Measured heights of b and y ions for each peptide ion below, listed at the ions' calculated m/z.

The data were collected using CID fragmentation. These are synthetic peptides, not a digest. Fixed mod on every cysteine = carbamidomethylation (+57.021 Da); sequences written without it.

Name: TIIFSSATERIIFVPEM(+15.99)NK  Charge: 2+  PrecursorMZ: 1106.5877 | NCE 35
- 408.191	1 (y3)
- 553.799	2 (y9^2+)
- 634.286	37 (y5)
- 733.355	7 (y6)
- 825.930	1 (y14^2+)
- 869.446	1 (y15^2+)
- 880.423	9 (y7)
- 942.980	3 (y16^2+)
- 950.483	1 (b9)
- 976.514	1 (b17^2+)
- 993.507	2 (y8)
- 999.522	3 (y17^2+)
- 1033.535	1 (b18^2+)
- 1056.064	1 (y18^2+)
- 1219.668	4 (b11)
- 1262.693	3 (y10)
- 1332.752	17 (b12)
- 1391.735	1 (y11)
- 1479.821	15 (b13)
- 1492.783	2 (y12)
- 1563.820	1 (y13)
- 1578.889	100 (b14)
- 1650.852	2 (y14)
- 1737.884	1 (y15)
- 1804.984	3 (b16)

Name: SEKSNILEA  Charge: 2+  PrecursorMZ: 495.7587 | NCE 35
- 217.082	4 (b2)
- 219.098	11 (y2)
- 332.182	9 (y3)
- 345.177	8 (b3)
- 386.714	9 (b7^2+)
- 432.209	2 (b4)
- 445.266	2 (y4)
- 451.235	100 (b8^2+)
- 452.243	1 (y8^2+)
- 546.252	1 (b5)
- 646.341	2 (y6)
- 659.336	17 (b6)
- 772.420	40 (b7)
- 774.436	7 (y7)
- 901.463	2 (b8)

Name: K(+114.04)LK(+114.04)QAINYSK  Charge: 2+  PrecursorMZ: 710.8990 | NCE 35
- 234.145	15 (y2)
- 356.229	35 (b2)
- 397.208	29 (y3)
- 511.251	87 (y4)
- 533.288	7 (y8^2+)
- 589.830	18 (y9^2+)
- 594.330	5 (b8^2+)
- 598.367	62 (b3)
- 624.335	33 (y5)
- 637.846	17 (b9^2+)
- 695.372	51 (y6)
- 726.426	17 (b4)
- 797.463	23 (b5)
- 823.431	71 (y7)
- 910.547	71 (b6)
- 1024.590	23 (b7)
- 1065.569	100 (y8)
- 1178.653	10 (y9)
- 1187.653	32 (b8)
- 1274.685	12 (b9)

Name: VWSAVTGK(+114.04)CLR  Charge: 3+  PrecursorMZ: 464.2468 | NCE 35
- 175.119	3 (y1)
- 286.155	26 (b2)
- 288.203	2 (y2)
- 345.689	2 (y4^2+)
- 373.187	1 (b3)
- 374.200	6 (y5^2+)
- 424.724	12 (y6^2+)
- 444.224	3 (b4)
- 448.234	6 (y3)
- 474.258	9 (y7^2+)
- 509.777	6 (y8^2+)
- 543.293	2 (b5)
- 553.293	100 (y9^2+)
- 608.811	1 (b10^2+)
- 646.332	20 (y10^2+)
- 690.372	1 (y4)
- 747.393	5 (y5)
- 848.441	5 (y6)

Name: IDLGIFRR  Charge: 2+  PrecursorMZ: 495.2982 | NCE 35
- 175.119	2 (y1)
- 324.701	2 (y5^2+)
- 381.243	100 (y6^2+)
- 438.756	2 (y7^2+)
- 478.288	2 (y3)
- 815.477	2 (b7)

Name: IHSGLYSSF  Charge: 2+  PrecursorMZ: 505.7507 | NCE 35
- 166.086	64 (y1)
- 251.150	11 (b2)
- 253.118	61 (y2)
- 254.648	6 (b5^2+)
- 336.179	2 (b6^2+)
- 338.182	4 (b3)
- 340.150	36 (y3)
- 379.695	4 (b7^2+)
- 395.204	6 (b4)
- 423.211	25 (b8^2+)
- 671.351	77 (b6)
- 673.319	1 (y6)
- 758.383	70 (b7)
- 760.351	9 (y7)
- 845.415	100 (b8)

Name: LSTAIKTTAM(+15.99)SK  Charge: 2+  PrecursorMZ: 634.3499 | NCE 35
- 234.145	5 (y2)
- 327.660	5 (y6^2+)
- 373.208	27 (b4)
- 381.180	9 (y3)
- 448.250	5 (y8^2+)
- 452.217	14 (y4)
- 483.768	14 (y9^2+)
- 486.292	27 (b5)
- 534.292	77 (y10^2+)
- 553.265	18 (y5)
- 577.808	41 (y11^2+)
- 614.387	5 (b6)
- 654.313	68 (y6)
- 715.435	14 (b7)
- 782.408	100 (y7)
- 816.483	5 (b8)
- 887.520	5 (b9)
- 895.492	45 (y8)
- 966.529	14 (y9)
- 1034.555	9 (b10)
- 1067.577	9 (y10)
- 1121.587	5 (b11)

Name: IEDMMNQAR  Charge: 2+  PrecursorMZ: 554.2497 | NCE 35
- 175.119	3 (y1)
- 243.134	26 (b2)
- 244.632	4 (y4^2+)
- 246.156	9 (y2)
- 310.153	1 (y5^2+)
- 358.161	16 (b3)
- 374.215	8 (y3)
- 375.673	1 (y6^2+)
- 433.186	5 (y7^2+)
- 488.258	31 (y4)
- 489.201	14 (b4)
- 497.708	6 (y8^2+)
- 619.298	27 (y5)
- 620.242	17 (b5)
- 734.285	4 (b6)
- 750.339	18 (y6)
- 862.343	8 (b7)
- 865.365	100 (y7)
- 933.380	7 (b8)
- 994.408	6 (y8)

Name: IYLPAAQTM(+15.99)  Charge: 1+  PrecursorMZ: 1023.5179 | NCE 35
- 395.159	4 (y3)
- 466.197	5 (y4)
- 558.329	2 (b5)
- 629.366	10 (b6)
- 634.286	100 (y6)
- 747.371	36 (y7)
- 757.424	26 (b7)
- 858.472	14 (b8)

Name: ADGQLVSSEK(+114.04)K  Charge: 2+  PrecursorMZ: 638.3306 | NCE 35
- 244.093	1 (b3)
- 372.151	8 (b4)
- 389.251	15 (y2)
- 396.217	3 (y6^2+)
- 485.235	13 (b5)
- 516.788	3 (y8^2+)
- 518.293	5 (y3)
- 545.299	31 (y9^2+)
- 565.278	2 (b10^2+)
- 584.304	20 (b6)
- 602.812	24 (y10^2+)
- 605.325	30 (y4)
- 671.336	3 (b7)
- 692.357	100 (y5)
- 758.368	2 (b8)
- 791.426	51 (y6)
- 887.411	6 (b9)
- 904.510	24 (y7)
- 1032.568	2 (y8)
- 1129.548	6 (b10)

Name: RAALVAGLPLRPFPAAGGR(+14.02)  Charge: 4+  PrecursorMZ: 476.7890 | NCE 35
- 256.171	1 (b5^2+)
- 271.656	2 (y6^2+)
- 291.690	2 (b6^2+)
- 303.178	2 (y3)
- 320.200	6 (b7^2+)
- 374.215	2 (y4)
- 376.742	27 (b8^2+)
- 384.893	20 (y11^3+)
- 412.267	2 (b4)
- 425.269	1 (b9^2+)
- 441.595	4 (y13^3+)
- 445.252	2 (y5)
- 454.950	2 (b13^3+)
- 465.274	5 (y14^3+)
- 511.335	5 (b5)
- 528.309	1 (y10^2+)
- 534.659	2 (b16^3+)
- 553.667	1 (b17^3+)
- 576.835	100 (y11^2+)
- 582.372	2 (b6)
- 633.378	2 (y12^2+)
- 639.394	20 (b7)
- 661.888	7 (y13^2+)
- 681.922	4 (b13^2+)
- 689.373	1 (y7)
- 697.407	1 (y14^2+)
- 752.478	5 (b8)
- 765.967	2 (b15^2+)

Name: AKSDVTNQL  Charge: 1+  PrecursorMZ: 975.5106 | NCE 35
- 287.171	2 (b3)
- 374.203	3 (y3)
- 402.198	9 (b4)
- 475.251	2 (y4)
- 501.267	36 (b5)
- 574.320	14 (y5)
- 602.314	39 (b6)
- 689.346	3 (y6)
- 716.357	50 (b7)
- 776.378	10 (y7)
- 844.416	100 (b8)
- 904.473	7 (y8)

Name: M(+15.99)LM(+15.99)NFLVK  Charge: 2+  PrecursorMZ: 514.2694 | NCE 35
- 147.113	8 (y1)
- 246.181	29 (y2)
- 253.670	2 (y4^2+)
- 261.127	19 (b2)
- 310.692	2 (y5^2+)
- 359.265	41 (y3)
- 384.210	12 (y6^2+)
- 408.162	28 (b3)
- 506.334	96 (y4)
- 522.205	3 (b4)
- 620.377	57 (y5)
- 669.273	26 (b5)
- 767.412	100 (y6)
- 782.358	17 (b6)
- 880.496	12 (y7)
- 881.426	58 (b7)